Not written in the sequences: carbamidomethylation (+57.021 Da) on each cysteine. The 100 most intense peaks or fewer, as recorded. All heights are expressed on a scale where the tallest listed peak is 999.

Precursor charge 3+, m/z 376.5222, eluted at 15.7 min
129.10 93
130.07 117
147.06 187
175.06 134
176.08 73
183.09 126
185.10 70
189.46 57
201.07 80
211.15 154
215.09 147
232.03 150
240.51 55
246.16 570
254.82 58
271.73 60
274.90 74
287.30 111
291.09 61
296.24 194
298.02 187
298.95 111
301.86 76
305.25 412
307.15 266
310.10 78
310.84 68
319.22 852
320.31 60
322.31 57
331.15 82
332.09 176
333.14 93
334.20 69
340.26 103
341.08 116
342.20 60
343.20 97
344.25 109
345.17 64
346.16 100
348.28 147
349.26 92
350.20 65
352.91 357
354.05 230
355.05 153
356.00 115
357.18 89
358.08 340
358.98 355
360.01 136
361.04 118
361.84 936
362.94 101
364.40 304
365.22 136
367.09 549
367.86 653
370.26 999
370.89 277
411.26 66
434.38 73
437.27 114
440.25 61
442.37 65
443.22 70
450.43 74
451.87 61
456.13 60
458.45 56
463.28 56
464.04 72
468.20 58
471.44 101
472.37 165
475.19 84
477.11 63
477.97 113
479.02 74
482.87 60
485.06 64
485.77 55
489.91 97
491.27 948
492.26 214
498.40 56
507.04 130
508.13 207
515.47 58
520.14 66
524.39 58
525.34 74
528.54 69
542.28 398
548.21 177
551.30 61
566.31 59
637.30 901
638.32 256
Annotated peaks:
- 147.06: y1 +K
- 307.15: y2 +C
- 491.27: y4 +IA
- 346.16: y6(2+) +AE
- 472.37: y8(2+) +HD
- 352.91: y9(3+) +L
- 185.10: b2 +AL
- 437.27: b4 +HD
- 637.30: b6 +AE
- 319.22: b6(2+)
- 411.26: b8(2+) +IA
- 129.10: y1-H2O
- 130.07: y1-NH3
- 492.26: y4+i
- 638.32: b6+i
Match: ALHDAEIACK
Confidence: 0.99
Alternatives: none
Theoretical neutral mass: 1126.5441 Da
Explained intensity: 27%
Cleavages seen: 6 of 9
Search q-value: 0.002
Observed mass: 1126.545 Da
Termini: one end was not made by the enzyme

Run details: Recorded for this sample: run type: standard; material: synthetic tryptic peptide pool. MS2 spectra: CID, acquired on Orbitrap Fusion ETD. Expect fragment mass errors of up to 0.5 m/z. Material: synthetic peptides.